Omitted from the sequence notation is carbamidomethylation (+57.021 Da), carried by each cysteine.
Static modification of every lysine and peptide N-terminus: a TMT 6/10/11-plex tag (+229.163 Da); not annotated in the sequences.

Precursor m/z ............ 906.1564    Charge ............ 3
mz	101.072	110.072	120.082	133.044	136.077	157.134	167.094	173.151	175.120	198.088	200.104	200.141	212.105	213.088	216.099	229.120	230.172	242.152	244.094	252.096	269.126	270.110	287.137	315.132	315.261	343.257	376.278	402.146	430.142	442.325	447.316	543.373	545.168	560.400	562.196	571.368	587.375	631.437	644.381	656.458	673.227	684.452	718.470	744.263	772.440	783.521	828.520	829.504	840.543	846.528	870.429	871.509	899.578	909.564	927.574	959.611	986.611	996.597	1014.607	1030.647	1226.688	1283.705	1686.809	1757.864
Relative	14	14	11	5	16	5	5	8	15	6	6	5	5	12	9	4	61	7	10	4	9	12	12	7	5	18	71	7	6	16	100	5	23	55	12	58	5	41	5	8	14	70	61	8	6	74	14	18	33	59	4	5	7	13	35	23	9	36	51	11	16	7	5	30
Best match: LVEIVGSSPDGCDQAIQSAIAK
Estimated confidence: 0.99
Chemical formula: C111[13C]8H200N28[15N]2O39S
Monoisotopic mass: 2715.4519 Da
Mass error: -1.7 ppm
Intensity explained: 89%
Bonds covered: 18 of 21
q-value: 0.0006
Species: Cupriavidus necator
Precursor neutral mass: 2715.447 Da
Order not shown by the fragments: P9-D10, C12-Q14
Peak annotations: immonium Q (101.07), immonium C(cam) (133.04), internal QS-H2O (198.09), internal QA (200.10), internal PD (213.09), internal QS (216.10), internal VE (229.12), cleaved tag (230.17), internal IQ (242.15), internal DQ (244.09), internal QSA-H2O (269.13), internal PDG (270.11), internal QSA (287.14), internal DQA (315.13), a1 (315.26), b1 (343.26), y1 (376.28), internal PDGC (430.14), b2 (442.33), y2 (447.32), a3 (543.37), internal PDGCD (545.17), y3 (560.40), b3 (571.37), y4 (631.44), a4 (656.46), internal PDGCDQ (673.23), b4 (684.45), y5 (718.47), b5 (783.52), y6-H2O (828.52), y6-NH3 (829.50), b6 (840.54), y6 (846.53), a7 (899.58), b7-H2O (909.56), b7 (927.57), y7 (959.61), a8 (986.61), b8-H2O (996.60), b8 (1014.61), y8 (1030.65), b10 (1226.69), b11 (1283.71), b15 (1757.86)

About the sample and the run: Sample from Cupriavidus necator H16. Experimental condition: strain: H16; material: cells. Protein cleavage by trypsin. Instrument for these spectra: Q Exactive. Peaks come from MaxQuant's processed lists, in which most multiply charged fragments are given as 1+.